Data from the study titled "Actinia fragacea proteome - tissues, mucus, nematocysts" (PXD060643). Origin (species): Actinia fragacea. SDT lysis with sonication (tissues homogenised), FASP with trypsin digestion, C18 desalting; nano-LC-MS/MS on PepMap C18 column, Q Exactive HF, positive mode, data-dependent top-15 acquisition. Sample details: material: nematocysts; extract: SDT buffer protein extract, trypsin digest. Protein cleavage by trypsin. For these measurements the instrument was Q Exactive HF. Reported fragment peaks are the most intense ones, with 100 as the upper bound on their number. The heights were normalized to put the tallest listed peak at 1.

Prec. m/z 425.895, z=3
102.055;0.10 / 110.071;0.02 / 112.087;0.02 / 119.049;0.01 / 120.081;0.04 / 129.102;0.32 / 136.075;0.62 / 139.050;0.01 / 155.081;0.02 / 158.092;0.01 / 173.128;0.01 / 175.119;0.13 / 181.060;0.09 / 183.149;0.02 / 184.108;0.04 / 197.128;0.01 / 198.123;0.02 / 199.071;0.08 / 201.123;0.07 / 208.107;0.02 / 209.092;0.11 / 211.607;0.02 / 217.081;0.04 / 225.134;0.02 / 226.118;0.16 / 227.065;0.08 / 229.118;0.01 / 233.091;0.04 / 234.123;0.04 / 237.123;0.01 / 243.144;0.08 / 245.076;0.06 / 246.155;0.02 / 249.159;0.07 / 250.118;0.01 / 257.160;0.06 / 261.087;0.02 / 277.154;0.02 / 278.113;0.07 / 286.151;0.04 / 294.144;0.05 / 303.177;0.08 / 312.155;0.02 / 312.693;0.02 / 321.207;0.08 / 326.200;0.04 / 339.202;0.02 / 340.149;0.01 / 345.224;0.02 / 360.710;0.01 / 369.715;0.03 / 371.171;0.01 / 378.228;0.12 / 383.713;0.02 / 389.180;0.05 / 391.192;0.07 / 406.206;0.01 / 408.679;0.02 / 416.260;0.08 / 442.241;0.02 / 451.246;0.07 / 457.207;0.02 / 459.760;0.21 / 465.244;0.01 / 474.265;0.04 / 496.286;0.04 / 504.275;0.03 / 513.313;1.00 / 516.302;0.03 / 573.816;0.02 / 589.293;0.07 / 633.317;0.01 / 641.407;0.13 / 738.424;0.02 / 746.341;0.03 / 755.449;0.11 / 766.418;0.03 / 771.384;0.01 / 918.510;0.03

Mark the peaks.
175.119	y1
303.177	y2
416.260	y3
513.313	y4
257.160	y4++
641.407	y5
321.207	y5++
755.449	y6
378.228	y6++
918.510	y7
459.760	y7++
516.302	y8++
573.816	y9++
245.076	b2
158.092	y1-NH3
286.151	y2-NH3
496.286	y4-NH3
312.693	y5-NH3++
738.424	y6-NH3
369.715	y6-NH3++
451.246	y7-NH3++
227.065	b2-H2O
340.149	b3-H2O
102.055	a1
217.081	a2
201.123	internal DL-CO
229.118	internal DL
243.144	internal NK
249.159	internal LY-CO
250.118	internal YN-CO
277.154	internal LY
278.113	internal YN
339.202	internal PIQ
406.206	internal YNK
112.087	Imm-R-NH3
136.075	Imm-Y

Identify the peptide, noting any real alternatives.
1. EDLYNKPIQR, 99%

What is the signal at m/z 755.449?
The peak at m/z 755.449 comes from y6, that is, the last 6 residues (NKPIQR), charge 1+.

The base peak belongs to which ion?
The peak at m/z 513.313 is assigned to y4, which represents the last 4 residues (PIQR), charge 1+.

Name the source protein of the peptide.
Translation elongation factor 2-like (LOC116294198, A0A6P8HY58, Actinia tenebrosa), residues 423 to 432.

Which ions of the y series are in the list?
y1, y2, y3, y4, y5, y6, y7, y8 and y9.